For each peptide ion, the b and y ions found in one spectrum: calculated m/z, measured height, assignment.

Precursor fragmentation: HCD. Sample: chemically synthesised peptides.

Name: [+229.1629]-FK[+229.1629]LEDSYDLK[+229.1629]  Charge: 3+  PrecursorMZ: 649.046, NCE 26
489.360	25	y2
546.329	100	b5++
728.890	75	b8++
854.482	50	y5

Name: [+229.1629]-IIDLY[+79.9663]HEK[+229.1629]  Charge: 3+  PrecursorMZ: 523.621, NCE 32
321.692	98	y3++
343.254	11	b1
376.276	60	y1
443.207	29	y4++
456.338	9	b2
499.749	61	y5++
505.318	100	y2
532.773	41	b6++
557.263	7	y6++
571.365	83	b3
597.294	31	b7++
613.805	12	y7++
642.377	37	y3
684.449	50	b4
885.407	5	y4
927.479	44	b5

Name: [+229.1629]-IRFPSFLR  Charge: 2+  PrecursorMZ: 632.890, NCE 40
175.119	100	y1
288.203	5	y2
343.254	17	b1
372.242	1	b4++
415.758	6	b5++
435.271	3	y3
461.767	2	y7++
489.292	10	b6++
499.355	14	b2
522.303	3	y4
545.834	10	b7++
619.356	19	y5
646.424	4	b3
766.425	22	y6
830.509	6	b5
922.526	3	y7
977.577	15	b6

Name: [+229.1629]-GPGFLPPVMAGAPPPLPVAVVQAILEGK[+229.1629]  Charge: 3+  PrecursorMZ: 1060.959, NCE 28
376.276	17	y1
433.297	9	y2
562.340	5	y3
588.334	2	b4
675.424	5	y4
701.418	20	b5
726.953	2	y12++
788.508	4	y5
832.021	1	y14++
859.545	3	y6
880.548	13	y15++
929.074	100	y16++
964.593	2	y17++
987.604	3	y7
994.592	4	b8
1086.672	2	y8
1253.691	4	b11
1324.729	46	b12
1452.899	6	y12
1663.036	2	y14
1760.088	2	y15
1857.141	2	y16

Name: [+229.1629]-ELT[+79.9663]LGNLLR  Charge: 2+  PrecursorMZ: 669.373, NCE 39
175.119	100	y1
288.203	13	y2
359.213	68	b1
401.287	9	y3
472.297	26	b2
515.330	7	y4
572.352	25	y5
685.436	46	y6
937.459	7	b6
1050.543	3	b7

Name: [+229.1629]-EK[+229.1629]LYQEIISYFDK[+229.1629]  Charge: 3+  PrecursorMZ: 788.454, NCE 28
358.739	3	b2++
359.213	2	b1
376.276	28	y1
415.281	5	b3++
491.303	17	y2
496.813	12	b4++
560.842	20	b5++
625.363	95	b6++
638.371	32	y3
681.905	100	b7++
716.471	2	b2
738.447	63	b8++
781.963	33	b9++
801.434	24	y4
829.555	2	b3
863.495	4	b10++
888.466	63	y5
937.029	5	b11++
992.618	3	b4
994.543	13	b12++
1001.551	35	y6
1003.074	3	y12++
1114.635	9	y7
1120.677	3	b5
1243.677	6	y8
1249.719	7	b6
1362.803	5	b7
1371.736	3	y9
1475.887	2	b8
1534.799	2	y10
1562.919	1	b9